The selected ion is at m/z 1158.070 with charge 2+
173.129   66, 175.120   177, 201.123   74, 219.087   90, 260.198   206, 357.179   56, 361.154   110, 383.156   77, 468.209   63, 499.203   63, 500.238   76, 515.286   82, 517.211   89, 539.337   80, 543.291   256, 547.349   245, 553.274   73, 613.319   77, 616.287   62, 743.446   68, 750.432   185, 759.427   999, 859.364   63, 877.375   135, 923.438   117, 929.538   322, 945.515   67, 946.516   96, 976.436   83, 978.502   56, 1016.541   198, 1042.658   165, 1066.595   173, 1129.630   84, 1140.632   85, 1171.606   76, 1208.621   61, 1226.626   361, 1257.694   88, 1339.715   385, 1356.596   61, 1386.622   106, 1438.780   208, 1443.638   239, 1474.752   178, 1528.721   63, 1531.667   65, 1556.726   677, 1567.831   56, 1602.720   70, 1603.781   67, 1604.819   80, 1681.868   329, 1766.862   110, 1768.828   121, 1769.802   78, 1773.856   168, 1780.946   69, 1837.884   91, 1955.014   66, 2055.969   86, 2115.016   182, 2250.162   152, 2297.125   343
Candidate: SLC(cam)SSVNEVIC(cam)HGIPDSTVLK, 99%
Elemental formula: C97H163N27O34S2; Theoretical neutral mass: 2314.1297 Da; Intensity explained: 60%; Bond coverage: 14 of 20; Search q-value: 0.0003; Protein: Methionine aminopeptidase (map2, A0ABY3ZA35); Position in protein: 103-123; Organism: Streptomyces rimosus; Observed mass: 2314.125 Da
Peak labels: 173.129 = a2+ | 201.123 = b2+ | 260.198 = y2+ | 361.154 = b3+ | 500.238 = PDSTV internal | 517.211 = b5-H2O+ | 547.349 = y5+ | 613.319 = PDSTVL internal | 616.287 = b6-H2O+ | 759.427 = y7+ | 859.364 = b8-H2O+ | 877.375 = b8+ | 929.538 = y9+ | 976.436 = b9+ | 1066.595 = y10+ | 1208.621 = y11-H2O+ | 1226.626 = y11+ | 1339.715 = y12+ | 1386.622 = b12+ | 1438.780 = y13+ | 1443.638 = b13+ | 1556.726 = b14+ | 1567.831 = y14+ | 1681.868 = y15+ | 1768.828 = b16+ | 1780.946 = y16+ | 1955.014 = y18+ | 2055.969 = b19+ | 2115.016 = y19+

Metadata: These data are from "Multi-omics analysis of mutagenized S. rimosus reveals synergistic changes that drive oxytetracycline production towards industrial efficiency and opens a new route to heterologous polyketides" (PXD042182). Source organism: Streptomyces rimosus subsp. rimosus. Experimental condition: material: cells. Digested with trypsin. What were the spectra measured on? Q Exactive HF. Fragments with a clear isotope pattern were recalculated as singly charged ions.